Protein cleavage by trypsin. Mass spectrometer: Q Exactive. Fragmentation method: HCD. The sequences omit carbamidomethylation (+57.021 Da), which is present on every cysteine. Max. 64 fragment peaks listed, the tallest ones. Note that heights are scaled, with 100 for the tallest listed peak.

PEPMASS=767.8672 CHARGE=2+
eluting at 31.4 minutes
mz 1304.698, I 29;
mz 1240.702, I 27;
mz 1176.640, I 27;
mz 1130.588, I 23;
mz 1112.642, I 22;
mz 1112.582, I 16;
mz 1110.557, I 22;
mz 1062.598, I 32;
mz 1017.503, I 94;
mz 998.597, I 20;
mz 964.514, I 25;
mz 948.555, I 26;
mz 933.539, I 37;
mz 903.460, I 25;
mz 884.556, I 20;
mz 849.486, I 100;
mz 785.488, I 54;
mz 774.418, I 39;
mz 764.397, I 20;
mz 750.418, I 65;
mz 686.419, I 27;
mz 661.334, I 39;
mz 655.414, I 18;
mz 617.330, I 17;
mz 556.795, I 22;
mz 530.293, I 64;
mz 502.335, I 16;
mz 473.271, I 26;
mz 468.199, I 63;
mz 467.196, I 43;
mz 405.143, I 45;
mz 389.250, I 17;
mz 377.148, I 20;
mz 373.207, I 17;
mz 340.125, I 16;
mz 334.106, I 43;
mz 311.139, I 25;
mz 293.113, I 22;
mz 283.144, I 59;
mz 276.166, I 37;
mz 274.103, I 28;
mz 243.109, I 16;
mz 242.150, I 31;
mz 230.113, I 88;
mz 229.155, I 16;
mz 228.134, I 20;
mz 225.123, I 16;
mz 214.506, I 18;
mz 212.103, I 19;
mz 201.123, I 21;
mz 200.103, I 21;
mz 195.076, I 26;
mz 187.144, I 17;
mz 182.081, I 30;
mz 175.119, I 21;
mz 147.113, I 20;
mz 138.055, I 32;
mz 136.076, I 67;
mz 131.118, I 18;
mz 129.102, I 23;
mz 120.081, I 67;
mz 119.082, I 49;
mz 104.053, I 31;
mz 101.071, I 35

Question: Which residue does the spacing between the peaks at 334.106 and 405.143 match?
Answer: Delta = 71.037; match: alanine (A) (residue mass 71.037).

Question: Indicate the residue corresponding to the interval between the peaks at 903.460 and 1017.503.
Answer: Gap of 114.043 observed, consistent with residue mass 114.043 for asparagine (N).

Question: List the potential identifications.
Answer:
  MSDAINELMGPGTAK [firm, 99%]

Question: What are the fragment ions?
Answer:
147.113 y1
473.271 y5
530.293 y6
661.334 y7
774.418 y8
903.460 y9
1017.503 y10
1130.588 y11
334.106 b3
405.143 b4
129.102 y1-H2O
201.123 y2-NH3
1112.582 y11-H2O
556.795 y11-H2O 2+
377.148 a4
212.103 int. GPG
230.113 int. GTA
274.103 int. SDA
104.053 M immonium

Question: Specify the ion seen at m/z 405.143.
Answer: m/z 405.143: b4, the first 4 residues (MSDA), charge 1+.

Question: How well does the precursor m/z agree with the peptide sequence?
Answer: m/z calculated: 767.8656. Resulting error: +2.0 ppm.

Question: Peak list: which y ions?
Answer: y1, y5, y6, y7, y8, y9, y10 and y11.